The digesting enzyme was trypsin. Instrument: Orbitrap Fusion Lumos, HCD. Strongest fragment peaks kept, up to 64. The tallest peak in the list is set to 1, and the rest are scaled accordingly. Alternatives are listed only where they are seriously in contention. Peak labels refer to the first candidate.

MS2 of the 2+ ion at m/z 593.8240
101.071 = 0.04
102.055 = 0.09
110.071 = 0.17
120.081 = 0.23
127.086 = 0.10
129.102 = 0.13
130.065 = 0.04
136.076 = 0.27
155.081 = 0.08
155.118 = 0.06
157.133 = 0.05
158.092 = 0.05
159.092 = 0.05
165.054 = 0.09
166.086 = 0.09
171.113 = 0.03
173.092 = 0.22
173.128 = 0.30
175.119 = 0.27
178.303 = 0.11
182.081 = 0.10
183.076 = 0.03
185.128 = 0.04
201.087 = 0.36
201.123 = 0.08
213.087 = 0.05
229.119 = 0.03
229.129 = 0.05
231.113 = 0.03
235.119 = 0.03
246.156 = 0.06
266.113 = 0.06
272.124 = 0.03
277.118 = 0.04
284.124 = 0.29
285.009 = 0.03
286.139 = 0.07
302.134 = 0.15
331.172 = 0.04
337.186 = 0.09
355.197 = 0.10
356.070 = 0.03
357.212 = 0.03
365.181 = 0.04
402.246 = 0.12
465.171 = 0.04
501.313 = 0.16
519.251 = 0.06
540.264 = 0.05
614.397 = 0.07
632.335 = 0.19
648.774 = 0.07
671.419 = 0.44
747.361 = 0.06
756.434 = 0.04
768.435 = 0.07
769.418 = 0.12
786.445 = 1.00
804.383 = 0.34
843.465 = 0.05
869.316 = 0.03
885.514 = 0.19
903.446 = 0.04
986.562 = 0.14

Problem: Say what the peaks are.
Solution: {"102.055": "E immonium", "158.092": "y1-NH3", "171.113": "int GI", "173.092": "a2", "173.128": "int TV-CO", "175.119": "y1", "183.076": "b2-H2O", "201.087": "b2", "201.123": "int TV", "229.129": "y2-NH3", "246.156": "y2", "272.124": "int VDG", "284.124": "b3-H2O", "286.139": "int DGI", "302.134": "b3", "402.246": "y4", "501.313": "y5", "614.397": "y6", "671.419": "y7", "768.435": "y8-H2O", "769.418": "y8-NH3", "786.445": "y8", "885.514": "y9", "986.562": "y10"}

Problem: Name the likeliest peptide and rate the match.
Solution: AETVDGIVGVAR
ID confidence: 0.99

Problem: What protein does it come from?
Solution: Translocon-associated protein subunit delta (O3P69_010882, A0AAW0TG17), residues 62 to 73; it is shared, with other genes numbering 1.

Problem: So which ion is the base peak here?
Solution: The annotation at m/z 786.445 is y8, which stands for the last 8 residues (DGIVGVAR), charge 1+.

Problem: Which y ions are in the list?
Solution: y1, y2, y4, y5, y6, y7, y8, y9 and y10.